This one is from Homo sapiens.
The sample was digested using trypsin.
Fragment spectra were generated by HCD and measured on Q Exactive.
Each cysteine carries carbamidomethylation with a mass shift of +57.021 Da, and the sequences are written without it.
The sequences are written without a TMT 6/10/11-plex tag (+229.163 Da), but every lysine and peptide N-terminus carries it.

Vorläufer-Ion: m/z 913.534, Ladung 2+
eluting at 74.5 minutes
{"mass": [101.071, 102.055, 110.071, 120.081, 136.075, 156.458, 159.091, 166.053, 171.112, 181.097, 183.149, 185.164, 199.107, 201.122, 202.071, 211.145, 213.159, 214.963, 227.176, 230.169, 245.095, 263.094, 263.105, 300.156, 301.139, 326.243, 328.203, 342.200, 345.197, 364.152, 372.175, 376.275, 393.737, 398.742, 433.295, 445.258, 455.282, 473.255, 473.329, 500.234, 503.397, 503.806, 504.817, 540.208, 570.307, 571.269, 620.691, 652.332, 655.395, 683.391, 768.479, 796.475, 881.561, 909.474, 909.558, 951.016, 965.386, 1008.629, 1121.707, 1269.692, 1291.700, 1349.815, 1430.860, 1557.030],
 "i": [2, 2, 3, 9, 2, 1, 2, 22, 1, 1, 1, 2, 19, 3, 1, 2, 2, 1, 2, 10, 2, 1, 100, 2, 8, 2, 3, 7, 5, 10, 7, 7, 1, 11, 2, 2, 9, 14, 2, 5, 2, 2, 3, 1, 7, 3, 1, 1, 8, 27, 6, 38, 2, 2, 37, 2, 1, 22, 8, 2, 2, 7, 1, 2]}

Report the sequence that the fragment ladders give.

From precursor m/z 913.534 and charge 2+, the neutral mass comes to 1825.053 Da.

y ladder, starting at 19.018 for water plus a proton, read from the C-terminus:
y1 166.053: +147.035 = M(+15.99)
y2 263.105: +97.052 = P
y3 364.152: +101.047 = T
From the last y ion to the intact peptide (MH+): 1461.91 = an unassigned stretch

From the N-terminus, the b series, with one proton (1.007) as its origin:
b1 345.197: +344.190 = D with the terminal +229.16
b2 473.255: +128.058 = Q
b3 570.307: +97.052 = P
b4 683.391: +113.084 = L/I
b5 796.475: +113.084 = L/I
b6 909.558: +113.083 = L/I
b7 1008.629: +99.071 = V
b8 1121.707: +113.078 = L/I
b10 1349.815: +228.108 = a gap that fits D + L/I, or E + V, or M + P (order open)

Across the two ladders, b 1349.815 to the complement of y 364.152: 113.10 = L/I

Result: DQPLLLVL<gap 228.108>LTPM[Oxidation], incomplete where a mass is shown. L stands for leucine or isoleucine, which have the same mass.

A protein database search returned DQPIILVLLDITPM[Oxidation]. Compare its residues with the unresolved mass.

228.108 = LD (calculated 228.111)
Total: 1825.047 Da calculated, 1825.053 Da from the precursor.

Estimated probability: 95%
Assignments: {"y1": 166.053, "y2": 263.105, "y3": 364.152, "b1": 345.197, "b2": 473.255, "b3": 570.307, "b4": 683.391, "b5": 796.475, "b6": 909.558, "b7": 1008.629, "b8": 1121.707, "b10": 1349.815, "y1-64": 102.055, "y2-64": 199.107, "y2-18": 245.095, "y3-64": 300.156, "a2": 445.258, "a4": 655.395, "a5": 768.479, "a6": 881.561, "int PI-28": 183.149, "int LV-28": 185.164, "int PI": 211.145, "int LV": 213.159, "int II": 227.176, "int ILV": 326.243, "int LLD": 342.200, "int LLDI": 455.282, "Imm-Q": 101.071, "tag ion": 230.169}